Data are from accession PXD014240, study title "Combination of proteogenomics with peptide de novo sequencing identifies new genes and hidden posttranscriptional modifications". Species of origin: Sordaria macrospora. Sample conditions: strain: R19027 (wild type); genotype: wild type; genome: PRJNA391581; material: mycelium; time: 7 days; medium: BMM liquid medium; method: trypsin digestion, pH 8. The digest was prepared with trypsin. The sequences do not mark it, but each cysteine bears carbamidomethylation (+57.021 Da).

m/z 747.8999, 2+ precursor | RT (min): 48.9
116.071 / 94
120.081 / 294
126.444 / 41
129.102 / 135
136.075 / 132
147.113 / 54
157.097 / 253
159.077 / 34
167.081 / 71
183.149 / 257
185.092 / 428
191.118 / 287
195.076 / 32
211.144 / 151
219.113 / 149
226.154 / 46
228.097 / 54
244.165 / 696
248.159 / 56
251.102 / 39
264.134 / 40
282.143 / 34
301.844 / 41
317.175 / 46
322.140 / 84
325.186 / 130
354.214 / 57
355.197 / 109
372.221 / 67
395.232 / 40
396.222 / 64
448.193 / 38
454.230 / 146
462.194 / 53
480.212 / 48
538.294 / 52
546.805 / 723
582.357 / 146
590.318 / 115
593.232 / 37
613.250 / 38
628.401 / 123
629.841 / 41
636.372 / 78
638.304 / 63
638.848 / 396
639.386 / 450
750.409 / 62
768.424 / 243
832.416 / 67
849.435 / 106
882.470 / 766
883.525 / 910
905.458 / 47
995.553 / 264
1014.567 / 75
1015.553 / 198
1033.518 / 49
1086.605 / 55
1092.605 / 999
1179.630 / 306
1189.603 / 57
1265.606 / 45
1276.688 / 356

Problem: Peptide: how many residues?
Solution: 14 residues long.

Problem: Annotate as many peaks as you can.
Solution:
y1 147.113
y2 244.165
y3 372.221
y5 582.357
y6 639.386
y7 768.424
y8 882.470
y9 995.553
y10 1092.605
y10(2+) 546.805
y11 1179.630
y11(2+) 590.318
y12 1276.688
y12(2+) 638.848
b2 219.113
y1-H2O 129.102
y2-H2O 226.154
y3-H2O 354.214
y3-NH3 355.197
y7-H2O 750.409
y10-NH3(2+) 538.294
y12-H2O(2+) 629.841
a2 191.118
int PS-CO 157.097
int PS-H2O 167.081
int PL-CO 183.149
int PS 185.092
int PL 211.144
int PSP-H2O 264.134
int PSP 282.143
int PLN 325.186
int PSPL 395.232
int GPIQ 396.222
int PLNE 454.230
imm(F) 120.081

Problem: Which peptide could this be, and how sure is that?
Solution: FAPSPLNEGPIQPK
Estimated probability: 99%

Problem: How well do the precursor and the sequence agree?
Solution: Against the calculated m/z of 747.9012, the error is -1.7 ppm.